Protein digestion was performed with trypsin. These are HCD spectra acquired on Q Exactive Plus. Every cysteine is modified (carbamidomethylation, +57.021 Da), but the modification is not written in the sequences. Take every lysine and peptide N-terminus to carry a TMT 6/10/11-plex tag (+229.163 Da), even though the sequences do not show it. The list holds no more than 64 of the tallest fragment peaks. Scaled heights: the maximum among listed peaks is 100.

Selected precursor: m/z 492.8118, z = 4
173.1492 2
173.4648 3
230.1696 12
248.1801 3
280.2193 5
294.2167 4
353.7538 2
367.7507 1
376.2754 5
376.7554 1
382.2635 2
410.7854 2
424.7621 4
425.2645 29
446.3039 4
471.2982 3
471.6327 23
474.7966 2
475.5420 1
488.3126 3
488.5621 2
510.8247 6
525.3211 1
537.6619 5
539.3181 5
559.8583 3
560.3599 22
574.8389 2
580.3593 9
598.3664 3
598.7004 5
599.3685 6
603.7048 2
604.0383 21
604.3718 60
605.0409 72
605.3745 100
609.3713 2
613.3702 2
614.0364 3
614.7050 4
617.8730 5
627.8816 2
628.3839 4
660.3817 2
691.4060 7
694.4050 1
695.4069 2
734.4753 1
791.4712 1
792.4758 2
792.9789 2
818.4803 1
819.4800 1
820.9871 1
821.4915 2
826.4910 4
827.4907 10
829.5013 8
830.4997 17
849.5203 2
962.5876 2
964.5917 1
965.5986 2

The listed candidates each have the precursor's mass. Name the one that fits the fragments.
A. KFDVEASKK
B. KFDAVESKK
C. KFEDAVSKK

Choose A, KFDVEASKK.

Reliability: 0.99
Interpreted peaks: whole tag 230.17; b1^2 294.22; b2^2 367.75; y1 376.28; y3^2 410.79; b3^2 425.26; y4^2 446.30; b4^2 474.80; precursor-H2O^4 488.31; precursor-H2O^4 isotope 488.56; y5^2 510.82; b5^2 539.32; y6^2 560.36; b6^2 574.84; y7^2 617.87; y8^2 691.41; b3 849.52